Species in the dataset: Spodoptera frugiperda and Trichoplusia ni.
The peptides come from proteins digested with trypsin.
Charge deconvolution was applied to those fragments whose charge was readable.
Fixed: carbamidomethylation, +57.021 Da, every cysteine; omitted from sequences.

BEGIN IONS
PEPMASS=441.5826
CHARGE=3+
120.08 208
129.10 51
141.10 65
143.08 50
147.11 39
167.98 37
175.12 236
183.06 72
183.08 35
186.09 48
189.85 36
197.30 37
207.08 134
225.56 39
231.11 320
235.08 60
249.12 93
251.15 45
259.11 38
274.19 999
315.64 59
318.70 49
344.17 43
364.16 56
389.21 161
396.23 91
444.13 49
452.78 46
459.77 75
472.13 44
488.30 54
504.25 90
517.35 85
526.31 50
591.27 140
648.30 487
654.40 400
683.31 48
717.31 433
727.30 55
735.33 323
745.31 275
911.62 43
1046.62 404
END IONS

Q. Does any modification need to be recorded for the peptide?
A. No, none.

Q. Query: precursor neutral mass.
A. Applying (m/z − 1.00728) × 3 yields 1321.726 Da.

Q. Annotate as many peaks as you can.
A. 147.11 is y1, 517.35 is y4, 654.40 is y5, 396.23 is y6++, 452.78 is y7++, 488.30 is y8++, 1046.62 is y9, 129.10 is y1-H2O, 318.70 is y5-H2O++, 259.11 is b2-H2O, 249.12 is a2, 120.08 is imm. F

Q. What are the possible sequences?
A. EFAALHHTLRK, probability 99%

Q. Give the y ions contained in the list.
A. y1, y4, y5, y6, y7, y8 and y9.

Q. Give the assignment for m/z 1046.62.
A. For m/z 1046.62, the assignment is y9: the last 9 residues (AALHHTLRK), charge 1+.

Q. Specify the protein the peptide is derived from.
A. Sorting nexin-27 isoform X1 (LOC118274146, A0A9R0DBY5, Spodoptera frugiperda), residues 202 to 212 (other genes whose proteins hold it: 2).